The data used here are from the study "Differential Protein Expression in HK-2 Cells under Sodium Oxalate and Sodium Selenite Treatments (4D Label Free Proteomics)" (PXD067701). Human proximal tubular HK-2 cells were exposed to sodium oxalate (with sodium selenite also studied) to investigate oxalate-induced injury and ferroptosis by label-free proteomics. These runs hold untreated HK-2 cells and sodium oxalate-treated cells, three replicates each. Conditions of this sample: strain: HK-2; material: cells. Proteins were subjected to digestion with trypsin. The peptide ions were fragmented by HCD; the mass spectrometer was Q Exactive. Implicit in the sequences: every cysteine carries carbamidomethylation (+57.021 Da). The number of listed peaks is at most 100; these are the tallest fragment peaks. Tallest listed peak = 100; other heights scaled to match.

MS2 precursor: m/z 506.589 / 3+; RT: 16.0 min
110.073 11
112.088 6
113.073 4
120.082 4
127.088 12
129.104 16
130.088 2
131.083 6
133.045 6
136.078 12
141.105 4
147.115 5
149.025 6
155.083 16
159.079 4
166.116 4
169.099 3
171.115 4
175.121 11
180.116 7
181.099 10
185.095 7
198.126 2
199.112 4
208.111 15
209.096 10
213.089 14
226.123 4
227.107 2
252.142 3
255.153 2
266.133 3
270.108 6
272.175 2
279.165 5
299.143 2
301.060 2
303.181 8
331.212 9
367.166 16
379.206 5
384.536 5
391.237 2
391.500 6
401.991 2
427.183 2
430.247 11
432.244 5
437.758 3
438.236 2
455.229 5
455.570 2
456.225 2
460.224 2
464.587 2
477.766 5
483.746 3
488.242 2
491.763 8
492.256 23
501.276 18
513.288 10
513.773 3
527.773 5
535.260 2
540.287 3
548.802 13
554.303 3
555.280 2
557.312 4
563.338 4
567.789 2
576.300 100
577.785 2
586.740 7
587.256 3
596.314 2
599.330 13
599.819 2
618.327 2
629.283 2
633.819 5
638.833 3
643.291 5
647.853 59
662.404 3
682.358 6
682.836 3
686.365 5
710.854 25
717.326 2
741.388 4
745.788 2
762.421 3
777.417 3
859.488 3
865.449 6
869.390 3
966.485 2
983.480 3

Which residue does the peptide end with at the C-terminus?
R, that is, arginine.

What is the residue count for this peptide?
14 residues long.

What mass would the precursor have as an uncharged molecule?
Evaluating 3 × (m/z − 1.00728) gives 1516.745 Da.

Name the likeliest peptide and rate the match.
PGPDPAPEAEPERR
ID confidence: 0.99
Runners-up: nothing close

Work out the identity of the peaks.
112.088: immonium R-NH3
127.088: a2
155.083: b2
166.116: y2^2
175.121: y1
252.142: b3
279.165: y4^2
367.166: b4
379.206: y6^2
455.229: y12^3
483.746: y8-NH3^2
492.256: y8^2
527.773: y9^2
535.260: b6
567.789: y10-NH3^2
576.300: y10^2
633.819: y11^2
686.365: y5
710.854: y13^2
966.485: y8-NH3